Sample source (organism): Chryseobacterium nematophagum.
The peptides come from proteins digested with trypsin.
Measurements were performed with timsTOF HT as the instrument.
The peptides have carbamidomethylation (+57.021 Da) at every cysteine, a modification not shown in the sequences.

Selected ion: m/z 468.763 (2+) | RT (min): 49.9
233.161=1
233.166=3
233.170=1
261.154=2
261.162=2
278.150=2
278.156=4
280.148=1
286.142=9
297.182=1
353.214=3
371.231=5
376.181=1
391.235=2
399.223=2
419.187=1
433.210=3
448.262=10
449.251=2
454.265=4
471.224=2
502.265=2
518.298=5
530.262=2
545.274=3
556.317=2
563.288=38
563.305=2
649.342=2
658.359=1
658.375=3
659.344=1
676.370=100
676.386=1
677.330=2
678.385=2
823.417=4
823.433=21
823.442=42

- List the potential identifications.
  LFLDGLMK
Assignment confidence: confident, 99%

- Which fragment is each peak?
  - y2, 278.156
- y3, 391.235
- y4, 448.262
- y5, 563.288
- y6, 676.370
- y7, 823.442
- b2, 261.162
- y5-H2O, 545.274
- y6-H2O, 658.359
- y6-NH3, 659.344
- a2, 233.166
- internal LDG, 286.142
- internal LDGL, 399.223
- internal FLDG, 433.210

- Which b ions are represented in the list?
  b2.

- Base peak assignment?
  The peak at m/z 676.370 comes from y6, that is, the last 6 residues (LDGLMK), charge 1+.

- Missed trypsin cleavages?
  None.